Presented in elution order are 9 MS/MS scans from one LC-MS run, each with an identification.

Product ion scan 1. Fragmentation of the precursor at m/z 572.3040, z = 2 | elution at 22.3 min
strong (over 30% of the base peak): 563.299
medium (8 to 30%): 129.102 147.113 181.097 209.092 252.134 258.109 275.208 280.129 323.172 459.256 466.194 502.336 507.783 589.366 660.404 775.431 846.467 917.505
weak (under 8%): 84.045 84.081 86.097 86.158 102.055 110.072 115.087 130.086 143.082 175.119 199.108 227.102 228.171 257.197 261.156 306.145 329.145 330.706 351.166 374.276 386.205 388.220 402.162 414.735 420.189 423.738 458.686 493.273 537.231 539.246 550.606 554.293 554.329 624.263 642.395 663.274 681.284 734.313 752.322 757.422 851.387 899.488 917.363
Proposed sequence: EPAADASGAVKK (almost certain)
Neutral mass: 1142.593 Da
Identified fragments: 84.045 Imm-E-18; 84.081 Imm-K-17; 102.055 a1; 115.087 AA-28 internal; 129.102 y1-18; 130.086 y1-17; 143.082 AA internal; 147.113 y1; 199.108 a2; 209.092 b2-18; 227.102 b2; 228.171 VK internal; 257.197 y2-18; 258.109 AAD internal; 275.208 y2; 280.129 b3-18; 329.145 AADA internal; 330.706 y7^2; 351.166 b4-18; 374.276 y3; 388.220 y8^2; 414.735 y9-18^2; 423.738 y9^2; 459.256 y10^2; 466.194 b5-18; 502.336 y5; 507.783 y11^2; 537.231 b6-18; 563.299 parent-18^2; 589.366 y6; 624.263 b7-18; 642.395 y7-18; 660.404 y7; 681.284 b8-18; 752.322 b9-18; 757.422 y8-18; 775.431 y8; 846.467 y9; 851.387 b10-18; 899.488 y10-18; 917.505 y10

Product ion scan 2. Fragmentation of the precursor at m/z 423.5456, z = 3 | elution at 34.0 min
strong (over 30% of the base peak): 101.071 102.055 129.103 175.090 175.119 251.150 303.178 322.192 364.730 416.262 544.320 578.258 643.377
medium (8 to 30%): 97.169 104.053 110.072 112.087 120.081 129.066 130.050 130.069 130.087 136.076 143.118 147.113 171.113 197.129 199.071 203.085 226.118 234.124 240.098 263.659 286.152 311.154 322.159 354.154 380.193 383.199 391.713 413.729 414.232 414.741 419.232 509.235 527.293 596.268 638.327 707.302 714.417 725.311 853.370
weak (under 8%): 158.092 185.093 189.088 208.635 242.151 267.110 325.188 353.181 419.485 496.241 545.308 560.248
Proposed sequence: LHEESEQLQR (almost certain)
Neutral mass: 1267.615 Da
Identified fragments: 101.071 Imm-Q; 102.055 Imm-E; 110.072 Imm-H; 112.087 Imm-R-17; 158.092 y1-17; 175.119 y1; 208.635 y3^2; 242.151 QL internal; 251.150 b2; 267.110 HE internal; 286.152 y2-17; 303.178 y2; 354.154 b6-18^2; 380.193 b3; 416.262 y3; 509.235 b4; 527.293 y4-17; 544.320 y4; 578.258 b5-18; 596.268 b5; 707.302 b6-18; 725.311 b6; 853.370 b7

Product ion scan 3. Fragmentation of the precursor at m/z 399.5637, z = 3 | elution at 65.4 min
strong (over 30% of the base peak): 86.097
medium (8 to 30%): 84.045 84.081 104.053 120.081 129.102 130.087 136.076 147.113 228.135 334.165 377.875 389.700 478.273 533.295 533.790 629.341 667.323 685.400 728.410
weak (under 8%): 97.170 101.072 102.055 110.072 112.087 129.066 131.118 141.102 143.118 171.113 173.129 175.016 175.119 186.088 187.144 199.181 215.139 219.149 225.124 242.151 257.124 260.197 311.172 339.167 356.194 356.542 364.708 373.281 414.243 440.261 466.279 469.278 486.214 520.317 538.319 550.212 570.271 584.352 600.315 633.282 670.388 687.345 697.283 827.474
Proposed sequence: IQGAVVYYRK (almost certain)
Neutral mass: 1195.669 Da
Identified fragments: 84.045 Imm-Q-17; 84.081 Imm-K-17; 86.097 Imm-L/I; 101.072 Imm-Q; 112.087 Imm-R-17; 129.066 GA internal; 129.102 y1-18; 130.087 y1-17; 136.076 Imm-Y; 143.118 AV-28 internal; 147.113 y1; 171.113 AV internal; 186.088 QG internal; 225.124 b2-17; 228.135 GAV internal; 242.151 b2; 257.124 QGA internal; 356.194 y5-17^2; 364.708 y5^2; 414.243 y6^2; 466.279 y3; 469.278 b5; 478.273 y8^2; 533.790 y9-17^2; 629.341 y4; 728.410 y5; 827.474 y6

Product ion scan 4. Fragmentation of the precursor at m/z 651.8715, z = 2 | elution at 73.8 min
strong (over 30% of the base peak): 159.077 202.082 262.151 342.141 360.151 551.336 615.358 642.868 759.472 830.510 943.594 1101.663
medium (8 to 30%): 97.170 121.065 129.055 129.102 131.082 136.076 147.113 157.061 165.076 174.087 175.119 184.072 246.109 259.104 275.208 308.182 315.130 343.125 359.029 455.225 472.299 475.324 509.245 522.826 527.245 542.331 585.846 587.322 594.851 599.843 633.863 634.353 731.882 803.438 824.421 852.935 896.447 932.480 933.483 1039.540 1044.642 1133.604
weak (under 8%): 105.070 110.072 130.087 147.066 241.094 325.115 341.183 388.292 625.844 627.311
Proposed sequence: NSGTLAGNISIKK (almost certain)
Neutral mass: 1301.728 Da
Identified fragments: 129.102 y1-18; 130.087 y1-17; 131.082 GT-28 internal; 147.113 y1; 159.077 GT internal; 174.087 a2; 184.072 b2-18; 202.082 b2; 241.094 b3-18; 246.109 SGT internal; 259.104 b3; 275.208 y2; 342.141 b4-18; 343.125 b4-17; 360.151 b4; 388.292 y3; 455.225 b5-18; 472.299 y9^2; 475.324 y4; 522.826 y10^2; 527.245 b6-17; 542.331 y11-18^2; 551.336 y11^2; 585.846 y12-18^2; 594.851 y12^2; 642.868 parent-18^2; 759.472 y7; 830.510 y8; 943.594 y9; 1044.642 y10; 1101.663 y11

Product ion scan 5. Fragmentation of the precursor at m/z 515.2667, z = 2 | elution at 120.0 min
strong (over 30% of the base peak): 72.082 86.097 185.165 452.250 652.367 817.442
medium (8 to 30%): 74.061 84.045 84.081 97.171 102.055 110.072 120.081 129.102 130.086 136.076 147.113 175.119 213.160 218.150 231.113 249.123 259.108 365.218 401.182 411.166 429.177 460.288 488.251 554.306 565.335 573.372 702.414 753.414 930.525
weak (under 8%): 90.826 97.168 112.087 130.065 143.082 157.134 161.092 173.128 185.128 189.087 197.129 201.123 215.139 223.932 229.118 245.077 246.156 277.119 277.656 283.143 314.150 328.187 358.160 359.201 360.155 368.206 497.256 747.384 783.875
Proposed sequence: EFTSLSFAK (almost certain)
Neutral mass: 1028.519 Da
Identified fragments: 74.061 Imm-T; 84.045 Imm-E-18; 84.081 Imm-K-17; 86.097 Imm-L/I; 102.055 a1; 120.081 Imm-F; 129.102 y1-18; 130.086 y1-17; 147.113 y1; 201.123 y2-17; 218.150 y2; 249.123 a2; 259.108 b2-18; 277.119 b2; 360.155 b3-18; 365.218 y3; 368.206 y7-18^2; 452.250 y4; 565.335 y5; 652.367 y6; 753.414 y7
Likely also present: VLDELTLAR/2 at m/z 515.30, with 175.119 y1; 213.160 b2; 246.156 y2; 328.187 b3; 460.288 y4; 573.372 y5; 702.414 y6; 817.442 y7; 930.525 y8

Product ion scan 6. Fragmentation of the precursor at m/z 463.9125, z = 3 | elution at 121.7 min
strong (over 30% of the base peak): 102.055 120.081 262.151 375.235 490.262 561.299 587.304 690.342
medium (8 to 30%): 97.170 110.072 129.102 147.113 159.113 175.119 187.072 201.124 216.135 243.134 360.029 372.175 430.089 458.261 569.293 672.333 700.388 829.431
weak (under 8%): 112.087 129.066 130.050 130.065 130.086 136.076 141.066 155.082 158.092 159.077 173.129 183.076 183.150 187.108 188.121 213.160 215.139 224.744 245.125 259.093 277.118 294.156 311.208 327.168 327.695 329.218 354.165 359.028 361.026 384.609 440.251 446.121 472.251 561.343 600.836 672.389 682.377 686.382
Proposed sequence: SKIEELEADLSR (almost certain)
Neutral mass: 1388.716 Da
Identified fragments: 102.055 Imm-E; 112.087 Imm-R-17; 158.092 y1-17; 159.077 AD-28 internal; 173.129 LS-28 internal; 175.119 y1; 187.072 AD internal; 188.121 y3^2; 201.124 LS internal; 215.139 IE-28 internal; 216.135 b2; 243.134 IE internal; 245.125 y2-17; 259.093 EE internal; 262.151 y2; 294.156 b5^2; 311.208 b3-18; 329.218 b3; 354.165 IEE-18 internal; 372.175 IEE internal; 375.235 y3; 440.251 b4-18; 458.261 b4; 472.251 y4-18; 490.262 y4; 561.299 y5; 569.293 b5-18; 587.304 b5; 672.333 y6-18; 672.389 a6; 682.377 b6-18; 690.342 y6; 700.388 b6; 829.431 b7

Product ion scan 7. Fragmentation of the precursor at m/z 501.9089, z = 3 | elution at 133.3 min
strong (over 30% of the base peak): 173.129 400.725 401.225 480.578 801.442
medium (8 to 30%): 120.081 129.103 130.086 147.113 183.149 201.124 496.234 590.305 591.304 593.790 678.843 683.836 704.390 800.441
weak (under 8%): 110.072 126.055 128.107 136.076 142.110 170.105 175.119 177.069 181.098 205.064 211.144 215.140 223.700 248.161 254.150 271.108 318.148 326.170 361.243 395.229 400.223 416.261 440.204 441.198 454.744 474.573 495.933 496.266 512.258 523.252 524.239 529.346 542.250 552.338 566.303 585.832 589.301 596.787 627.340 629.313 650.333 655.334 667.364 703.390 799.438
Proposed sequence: M(ox)GLYDRLDEFTK (almost certain)
Neutral mass: 1502.705 Da
Identified fragments: 120.081 Imm-F; 129.103 y1-18; 130.086 y1-17; 136.076 Imm-Y; 147.113 y1; 177.069 a2; 205.064 b2; 248.161 y2; 254.150 b3-64; 318.148 b3; 395.229 y3; 454.744 y7^2; 480.578 parent-64^3; 496.234 parent-17^3; 512.258 y8^2; 593.790 y9^2; 650.333 y10^2; 678.843 y11^2

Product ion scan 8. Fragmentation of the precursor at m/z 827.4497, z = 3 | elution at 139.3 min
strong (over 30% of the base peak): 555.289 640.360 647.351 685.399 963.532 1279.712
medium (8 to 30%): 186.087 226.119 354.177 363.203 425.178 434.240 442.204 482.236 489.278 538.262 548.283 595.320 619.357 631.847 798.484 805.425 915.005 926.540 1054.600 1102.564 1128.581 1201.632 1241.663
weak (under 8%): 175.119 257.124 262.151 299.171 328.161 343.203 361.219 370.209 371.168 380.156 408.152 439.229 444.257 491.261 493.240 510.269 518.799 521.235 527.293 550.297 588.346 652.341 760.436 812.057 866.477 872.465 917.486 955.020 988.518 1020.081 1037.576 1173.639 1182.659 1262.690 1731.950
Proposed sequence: NAGQALPPPAAGGVPQQQLPVGAVSR (almost certain)
Neutral mass: 2479.327 Da
Identified fragments: 175.119 y1; 186.087 b2; 226.119 PQ internal; 257.124 QQ internal; 262.151 y2; 328.161 AGQA internal; 343.203 y7^2; 354.177 PQQ internal; 361.219 y3; 363.203 PPPA internal; 370.209 QQL internal; 371.168 b4; 425.178 b5-17; 434.240 PPPAA internal; 442.204 b5; 482.236 PQQQ internal; 489.278 y5; 491.261 PPPAAG internal; 518.799 y10-18^2; 527.293 a6; 538.262 b6-17; 555.289 b6; 588.346 y6; 595.320 PQQQL internal; 631.847 y12-17^2; 640.360 y12^2; 652.341 b7; 685.399 y7; 798.484 y8; 866.477 y18^2; 915.005 y19^2; 917.486 b10; 926.540 y9; 955.020 y20-17^2; 963.532 y20^2; 988.518 b11; 1020.081 y21^2; 1037.576 y10-17; 1054.600 y10; 1102.564 b13; 1173.639 a14; 1182.659 y11; 1201.632 b14; 1262.690 y12-17; 1279.712 y12; 1731.950 y18

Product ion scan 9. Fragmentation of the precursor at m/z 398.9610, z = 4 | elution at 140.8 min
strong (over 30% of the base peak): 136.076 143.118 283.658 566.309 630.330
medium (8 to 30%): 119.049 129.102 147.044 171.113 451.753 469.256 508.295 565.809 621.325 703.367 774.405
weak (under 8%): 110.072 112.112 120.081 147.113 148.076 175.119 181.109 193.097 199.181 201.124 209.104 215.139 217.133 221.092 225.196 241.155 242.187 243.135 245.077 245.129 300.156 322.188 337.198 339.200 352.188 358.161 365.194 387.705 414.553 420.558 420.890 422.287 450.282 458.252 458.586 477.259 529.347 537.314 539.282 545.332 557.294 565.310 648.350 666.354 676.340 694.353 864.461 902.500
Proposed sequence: YGIEDIKAHPFFR (almost certain)
Neutral mass: 1591.815 Da
Identified fragments: 110.072 Imm-H; 120.081 Imm-F; 136.076 Imm-Y; 143.118 GI-28 internal; 171.113 GI internal; 175.119 y1; 181.109 AH-28 internal; 193.097 a2; 209.104 AH internal; 215.139 IE-28 internal; 217.133 PF-28 internal; 221.092 b2; 242.187 IK internal; 243.135 IE internal; 245.077 ED internal; 245.129 PF internal; 283.658 y4^2; 300.156 GIE internal; 322.188 y2; 337.198 KAH internal; 339.200 y8^3; 352.188 y5^2; 358.161 IED internal; 387.705 y6^2; 420.558 y10^3; 420.890 y10^3 M+1; 450.282 IKAH internal; 451.753 y7^2; 458.252 y11^3; 458.586 y11^3 M+1; 469.256 y3; 477.259 y12^3; 508.295 y8^2; 557.294 y9-17^2; 565.809 y9^2; 566.309 y4; 621.325 y10-18^2; 630.330 y10^2; 703.367 y5; 774.405 y6; 902.500 y7

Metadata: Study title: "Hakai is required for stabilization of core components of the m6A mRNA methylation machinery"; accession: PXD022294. Source species: Drosophila melanogaster. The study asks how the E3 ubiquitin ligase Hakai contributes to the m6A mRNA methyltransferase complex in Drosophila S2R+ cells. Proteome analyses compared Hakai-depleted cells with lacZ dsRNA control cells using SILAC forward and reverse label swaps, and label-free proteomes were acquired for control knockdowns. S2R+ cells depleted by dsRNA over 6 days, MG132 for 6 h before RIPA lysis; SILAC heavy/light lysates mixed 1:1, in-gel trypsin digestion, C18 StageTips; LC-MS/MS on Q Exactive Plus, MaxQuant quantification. The sample: strain: S2R+; material: cells; genotype: control knockdown (lacZ dsRNA). Enzymatic digestion was performed using trypsin. Run on Q Exactive Plus, fragmented with HCD.